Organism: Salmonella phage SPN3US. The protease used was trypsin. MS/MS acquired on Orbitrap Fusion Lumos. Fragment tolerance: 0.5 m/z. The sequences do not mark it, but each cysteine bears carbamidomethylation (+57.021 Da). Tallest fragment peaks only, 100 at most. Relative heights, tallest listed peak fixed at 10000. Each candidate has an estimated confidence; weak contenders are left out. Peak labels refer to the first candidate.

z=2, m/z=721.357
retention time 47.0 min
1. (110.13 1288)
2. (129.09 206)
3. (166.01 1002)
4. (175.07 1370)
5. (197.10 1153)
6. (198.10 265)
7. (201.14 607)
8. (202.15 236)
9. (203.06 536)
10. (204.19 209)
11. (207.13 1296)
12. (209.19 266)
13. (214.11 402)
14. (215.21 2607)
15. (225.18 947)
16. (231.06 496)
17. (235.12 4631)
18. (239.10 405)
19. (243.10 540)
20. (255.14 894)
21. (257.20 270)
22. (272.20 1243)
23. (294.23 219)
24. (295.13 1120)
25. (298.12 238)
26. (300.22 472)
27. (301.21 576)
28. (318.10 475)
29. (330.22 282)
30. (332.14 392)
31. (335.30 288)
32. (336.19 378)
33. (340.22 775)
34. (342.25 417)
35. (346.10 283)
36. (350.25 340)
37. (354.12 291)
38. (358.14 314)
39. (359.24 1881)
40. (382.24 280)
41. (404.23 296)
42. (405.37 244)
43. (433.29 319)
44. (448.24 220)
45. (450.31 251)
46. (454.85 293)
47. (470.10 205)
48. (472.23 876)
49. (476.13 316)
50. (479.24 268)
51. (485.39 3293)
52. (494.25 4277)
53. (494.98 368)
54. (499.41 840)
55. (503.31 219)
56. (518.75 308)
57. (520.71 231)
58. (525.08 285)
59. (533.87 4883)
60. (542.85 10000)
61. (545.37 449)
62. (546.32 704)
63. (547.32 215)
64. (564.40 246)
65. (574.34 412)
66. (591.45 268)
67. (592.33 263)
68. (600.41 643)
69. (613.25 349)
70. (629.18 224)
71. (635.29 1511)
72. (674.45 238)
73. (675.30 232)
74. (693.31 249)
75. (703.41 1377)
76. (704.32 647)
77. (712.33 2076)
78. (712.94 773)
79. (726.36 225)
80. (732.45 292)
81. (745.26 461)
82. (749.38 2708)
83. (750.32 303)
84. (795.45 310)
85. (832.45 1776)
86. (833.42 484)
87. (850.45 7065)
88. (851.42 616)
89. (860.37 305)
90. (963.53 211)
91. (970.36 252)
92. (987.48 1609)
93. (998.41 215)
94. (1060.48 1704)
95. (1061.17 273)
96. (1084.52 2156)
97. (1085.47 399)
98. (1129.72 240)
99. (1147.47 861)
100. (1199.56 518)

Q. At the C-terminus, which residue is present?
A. Arginine (R).

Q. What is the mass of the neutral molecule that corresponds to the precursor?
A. Evaluating 2 × (m/z − 1.00728) gives 1440.699 Da.

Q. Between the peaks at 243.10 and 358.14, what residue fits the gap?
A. A difference of 115.04 is observed; it matches aspartate (D), residue mass 115.03.

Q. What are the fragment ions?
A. 175.07: y(1), 272.20: y(2), 359.24: y(3), 472.23: y(4), 635.29: y(5), 749.38: y(6), 850.45: y(7), 987.48: y(8), 494.25: y(8)²⁺, 1084.52: y(9), 542.85: y(9)²⁺, 1199.56: y(10), 243.10: b(2), 358.14: b(3), 693.31: b(6), 970.36: b(8), 255.14: y(2)-NH3, 342.25: y(3)-NH3, 732.45: y(6)-NH3, 832.45: y(7)-H2O, 485.39: y(8)-H2O²⁺, 225.18: b(2)-H2O, 340.22: b(3)-H2O, 574.34: b(5)-H2O, 215.21: a(2), 330.22: a(3), 712.33: prec-H2O²⁺, 110.13: immonium H, 750.32: y(6) 13C, 851.42: y(7) 13C, 1085.47: y(9) 13C

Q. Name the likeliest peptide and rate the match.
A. EIDPHTNYLSPR [0.99]

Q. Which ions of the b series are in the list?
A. b2, b3, b6 and b8.

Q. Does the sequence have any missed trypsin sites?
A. None.

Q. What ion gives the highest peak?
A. The identity of the m/z 542.85 peak is y(9)²⁺: the last 9 residues (PHTNYLSPR), charge 2+.